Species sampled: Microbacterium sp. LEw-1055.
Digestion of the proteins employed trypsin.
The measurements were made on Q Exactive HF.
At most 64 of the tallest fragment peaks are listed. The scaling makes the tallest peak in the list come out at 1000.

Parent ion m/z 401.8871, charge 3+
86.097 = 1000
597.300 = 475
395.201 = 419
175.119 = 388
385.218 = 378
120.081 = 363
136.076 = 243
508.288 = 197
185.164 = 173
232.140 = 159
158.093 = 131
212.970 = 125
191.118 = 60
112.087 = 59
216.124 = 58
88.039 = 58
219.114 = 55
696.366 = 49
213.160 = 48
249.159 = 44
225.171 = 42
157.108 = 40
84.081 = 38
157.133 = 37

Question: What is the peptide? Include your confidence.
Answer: RLDPDVLYGR
Conf.: almost certain, 99%

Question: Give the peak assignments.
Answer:
86.097	L/I immonium
88.039	D immonium
112.087	R-NH3 immonium
136.076	Y immonium
157.108	y1-H2O+
158.093	y1-NH3+
175.119	y1+
185.164	int(VL-CO)
213.160	int(VL)
232.140	y2+
385.218	b3+
395.201	y3+
508.288	y4+
597.300	b5+
696.366	b6+

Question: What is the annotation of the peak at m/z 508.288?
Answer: What appears at m/z 508.288 is y4+, namely the last 4 residues (LYGR), charge 1+.